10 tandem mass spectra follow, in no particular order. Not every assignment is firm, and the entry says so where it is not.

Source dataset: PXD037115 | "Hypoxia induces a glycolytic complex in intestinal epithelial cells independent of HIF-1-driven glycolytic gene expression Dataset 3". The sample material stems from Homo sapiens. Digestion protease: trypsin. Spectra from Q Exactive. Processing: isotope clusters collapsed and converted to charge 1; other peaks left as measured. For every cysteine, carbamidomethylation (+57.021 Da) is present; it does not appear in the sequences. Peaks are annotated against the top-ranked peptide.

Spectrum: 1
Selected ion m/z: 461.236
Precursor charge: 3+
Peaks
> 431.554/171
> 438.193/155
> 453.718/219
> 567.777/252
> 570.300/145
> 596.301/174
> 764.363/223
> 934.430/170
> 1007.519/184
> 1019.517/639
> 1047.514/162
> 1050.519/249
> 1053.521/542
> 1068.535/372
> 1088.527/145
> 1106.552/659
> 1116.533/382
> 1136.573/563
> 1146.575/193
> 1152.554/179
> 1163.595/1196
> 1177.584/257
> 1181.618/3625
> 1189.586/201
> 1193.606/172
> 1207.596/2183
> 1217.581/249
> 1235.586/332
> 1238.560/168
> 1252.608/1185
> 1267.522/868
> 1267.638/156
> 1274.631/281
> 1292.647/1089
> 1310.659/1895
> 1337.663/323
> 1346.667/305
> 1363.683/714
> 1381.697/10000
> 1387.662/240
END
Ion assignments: no assignments
Putative IDs: none found

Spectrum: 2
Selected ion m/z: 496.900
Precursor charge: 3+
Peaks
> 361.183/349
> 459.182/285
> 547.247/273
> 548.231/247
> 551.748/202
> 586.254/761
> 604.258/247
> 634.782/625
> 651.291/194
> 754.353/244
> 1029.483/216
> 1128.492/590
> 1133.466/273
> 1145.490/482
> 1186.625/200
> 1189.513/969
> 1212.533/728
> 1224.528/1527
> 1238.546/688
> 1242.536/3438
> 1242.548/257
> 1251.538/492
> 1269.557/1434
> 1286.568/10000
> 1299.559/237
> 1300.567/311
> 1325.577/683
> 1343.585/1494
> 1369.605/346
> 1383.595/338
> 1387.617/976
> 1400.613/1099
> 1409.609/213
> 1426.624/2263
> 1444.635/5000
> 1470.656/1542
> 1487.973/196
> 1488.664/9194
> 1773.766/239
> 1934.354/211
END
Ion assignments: no assignments
Putative IDs: unidentified

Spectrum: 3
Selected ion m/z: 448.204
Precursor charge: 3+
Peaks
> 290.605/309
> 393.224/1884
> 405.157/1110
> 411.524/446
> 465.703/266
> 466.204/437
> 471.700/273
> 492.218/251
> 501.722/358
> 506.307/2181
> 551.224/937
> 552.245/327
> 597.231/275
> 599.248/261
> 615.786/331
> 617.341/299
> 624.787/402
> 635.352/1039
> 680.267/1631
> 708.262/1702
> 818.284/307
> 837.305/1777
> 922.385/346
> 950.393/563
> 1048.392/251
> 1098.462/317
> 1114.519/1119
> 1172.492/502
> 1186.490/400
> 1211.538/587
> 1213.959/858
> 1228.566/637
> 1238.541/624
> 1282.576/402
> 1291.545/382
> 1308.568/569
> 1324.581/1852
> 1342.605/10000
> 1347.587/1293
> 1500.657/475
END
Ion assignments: y3 +FAR at 393.224, y4 +L at 506.307, y5 +E at 635.352, y8²⁺ +GAE(ca) at 465.703, y10 +LA at 1114.519, y11 +N at 1228.566, b7 at 708.262, b8 +E at 837.305, b9 +L at 950.393, y5-H2O at 617.341, y9-H2O²⁺ at 492.218, y11-NH3 at 1211.538, a7 at 680.267, prec at 1342.605
Putative IDs:
- NNLAGAEELFAR with a calcium ion in place of two protons (+37.947 Da); the site is not settled (very likely, 90%)
Organism: Homo sapiens

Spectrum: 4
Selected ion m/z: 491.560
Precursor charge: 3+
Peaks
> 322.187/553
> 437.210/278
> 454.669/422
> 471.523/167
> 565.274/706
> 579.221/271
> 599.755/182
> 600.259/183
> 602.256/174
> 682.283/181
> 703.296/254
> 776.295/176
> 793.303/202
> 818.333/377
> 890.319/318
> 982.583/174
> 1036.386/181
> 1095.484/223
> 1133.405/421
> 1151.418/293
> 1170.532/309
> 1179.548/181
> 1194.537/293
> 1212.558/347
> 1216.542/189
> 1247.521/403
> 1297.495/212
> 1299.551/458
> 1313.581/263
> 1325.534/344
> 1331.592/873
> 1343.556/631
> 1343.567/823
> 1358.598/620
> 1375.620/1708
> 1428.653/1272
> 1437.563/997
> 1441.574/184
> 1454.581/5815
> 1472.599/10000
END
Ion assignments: no assignments
Putative IDs: no peptide assigned

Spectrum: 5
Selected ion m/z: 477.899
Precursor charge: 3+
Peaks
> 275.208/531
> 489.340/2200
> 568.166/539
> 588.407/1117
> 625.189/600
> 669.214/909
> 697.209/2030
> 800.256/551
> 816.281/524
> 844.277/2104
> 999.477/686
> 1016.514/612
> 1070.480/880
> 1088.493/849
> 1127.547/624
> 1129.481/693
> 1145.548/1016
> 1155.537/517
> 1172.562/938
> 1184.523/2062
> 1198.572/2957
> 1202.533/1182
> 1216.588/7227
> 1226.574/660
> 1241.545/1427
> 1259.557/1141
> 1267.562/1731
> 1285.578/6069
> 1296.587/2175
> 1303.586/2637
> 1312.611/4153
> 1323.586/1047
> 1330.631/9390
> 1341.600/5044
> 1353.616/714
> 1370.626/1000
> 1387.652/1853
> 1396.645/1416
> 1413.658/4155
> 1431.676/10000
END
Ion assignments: y2 +KK at 275.208, y4 +TI at 489.340, y5 +V at 588.407, y9 at 1145.548, y10 +A at 1216.588, y11 +N at 1330.631, b5 at 568.166, b6 +E at 697.209, b7 +F at 844.277, b11 at 1285.578, y9-H2O at 1127.547, y10-H2O at 1198.572, y11-H2O at 1312.611, b11-H2O at 1267.562, a6 at 669.214, a7 at 816.281, prec at 1431.676
Putative IDs:
- TNAENEFVTIKK with a calcium ion in place of two protons (+37.947 Da) (unlocalised) (very likely, 90%)
Organism: Homo sapiens

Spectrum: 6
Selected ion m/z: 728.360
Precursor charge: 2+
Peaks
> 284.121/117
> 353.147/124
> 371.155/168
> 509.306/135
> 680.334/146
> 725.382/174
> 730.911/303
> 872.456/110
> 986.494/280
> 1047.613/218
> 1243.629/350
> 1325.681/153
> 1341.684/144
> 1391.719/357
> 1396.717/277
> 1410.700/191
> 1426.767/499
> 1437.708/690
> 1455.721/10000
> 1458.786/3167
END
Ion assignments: y4 at 509.306, y6 +SE at 725.382, y7 +F at 872.456, y8 +N at 986.494, y11 +ASV at 1243.629, b3 +PDA at 284.121, b4 +S at 371.155, b4-H2O at 353.147
Putative IDs:
- PDASVNFSEFSKK (very likely, 90%)
Organism: Homo sapiens

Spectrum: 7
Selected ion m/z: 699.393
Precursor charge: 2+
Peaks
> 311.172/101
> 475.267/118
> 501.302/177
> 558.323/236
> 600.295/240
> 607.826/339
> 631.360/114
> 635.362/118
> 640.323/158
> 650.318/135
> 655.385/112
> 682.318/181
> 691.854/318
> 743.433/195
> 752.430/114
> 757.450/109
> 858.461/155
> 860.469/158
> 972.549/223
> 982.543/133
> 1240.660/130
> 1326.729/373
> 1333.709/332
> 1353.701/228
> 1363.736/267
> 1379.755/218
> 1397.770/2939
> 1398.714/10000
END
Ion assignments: y5 at 501.302, y6 +G at 558.323, y8 +GK at 743.433, y9 +D at 858.461, y14 at 1326.729, prec at 1397.770
Putative IDs:
- ALGNAIDGKGPIGSK (very likely, 90%)
Organism: Homo sapiens

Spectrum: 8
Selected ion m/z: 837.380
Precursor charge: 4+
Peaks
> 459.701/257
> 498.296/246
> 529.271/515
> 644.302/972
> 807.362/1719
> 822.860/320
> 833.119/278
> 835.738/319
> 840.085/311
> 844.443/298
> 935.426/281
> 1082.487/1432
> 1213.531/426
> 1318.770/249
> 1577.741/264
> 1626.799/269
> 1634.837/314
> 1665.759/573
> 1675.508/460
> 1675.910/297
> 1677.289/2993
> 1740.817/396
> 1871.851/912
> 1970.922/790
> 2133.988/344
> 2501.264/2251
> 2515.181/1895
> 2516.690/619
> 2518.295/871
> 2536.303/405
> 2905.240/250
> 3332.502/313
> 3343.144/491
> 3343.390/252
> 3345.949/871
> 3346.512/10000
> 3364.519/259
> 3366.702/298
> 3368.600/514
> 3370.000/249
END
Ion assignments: y5 at 529.271, y6 +D at 644.302, y7 +Y at 807.362, y8 +Q at 935.426, y9 +F at 1082.487, y10 +M at 1213.531, b5 at 498.296, b14 at 1577.741, b15 +Y at 1740.817, b16 +M at 1871.851, b17 +V at 1970.922, b18 +Y at 2133.988, b24 at 2905.240, y8-NH3²⁺ at 459.701, prec-NH3⁴⁺ at 833.119, prec at 3346.512
Putative IDs:
- VDIVAINDPFIDLNYMVYMFQYDSTHGK plus a calcium ion in place of two protons (+37.947 Da), site not determined (toss-up, 40%)
- other (toss-up, 60%)

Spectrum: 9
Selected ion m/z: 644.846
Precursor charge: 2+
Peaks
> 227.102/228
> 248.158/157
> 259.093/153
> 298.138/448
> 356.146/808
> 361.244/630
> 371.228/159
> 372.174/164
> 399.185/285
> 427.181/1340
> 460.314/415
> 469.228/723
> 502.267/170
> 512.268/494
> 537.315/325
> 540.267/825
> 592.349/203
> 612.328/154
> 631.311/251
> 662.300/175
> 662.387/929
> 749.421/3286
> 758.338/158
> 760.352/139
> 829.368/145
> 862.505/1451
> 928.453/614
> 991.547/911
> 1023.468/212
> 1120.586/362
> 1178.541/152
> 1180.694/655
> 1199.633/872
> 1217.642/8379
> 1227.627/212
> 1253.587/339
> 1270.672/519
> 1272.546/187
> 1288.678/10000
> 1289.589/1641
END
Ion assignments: y2 +TK at 248.158, y3 +L at 361.244, y4 +V at 460.314, y6 +AM at 662.387, y7 +S at 749.421, y8 +I at 862.505, y9 +E at 991.547, y10 +E at 1120.586, y11 +P at 1217.642, b3 +APE at 298.138, b4 +E at 427.181, b5 +I at 540.267, b8 +SAM at 829.368, b9 +V at 928.453, y11-H2O at 1199.633, a4 at 399.185, a5 at 512.268, prec at 1288.678, PE internal at 227.102, EE internal at 259.093, PEE internal at 356.146, EEI internal at 372.174, PEEI internal at 469.228
Putative IDs:
- APEEISAMVLTK (near certain, 99%)
Organism: Homo sapiens

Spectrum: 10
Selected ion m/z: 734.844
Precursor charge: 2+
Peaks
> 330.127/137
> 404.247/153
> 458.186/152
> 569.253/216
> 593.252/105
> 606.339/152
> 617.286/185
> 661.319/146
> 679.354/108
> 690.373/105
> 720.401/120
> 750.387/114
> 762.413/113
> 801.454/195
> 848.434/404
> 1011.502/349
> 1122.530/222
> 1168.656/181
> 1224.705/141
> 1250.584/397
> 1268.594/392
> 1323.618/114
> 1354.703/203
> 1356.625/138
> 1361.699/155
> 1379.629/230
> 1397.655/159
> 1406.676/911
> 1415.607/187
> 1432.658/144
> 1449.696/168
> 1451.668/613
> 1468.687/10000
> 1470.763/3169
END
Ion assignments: y3 +KEK at 404.247, y7 at 848.434, y8 +Y at 1011.502, y10 +EQ at 1268.594, y11 +E at 1397.655, b3 +AEE at 330.127, b4 +Q at 458.186, y9-NH3 at 1122.530, y10-H2O at 1250.584, y11-H2O at 1379.629
Putative IDs:
- AEEQYSDLEKEK (very likely, 90%)
Organism: Homo sapiens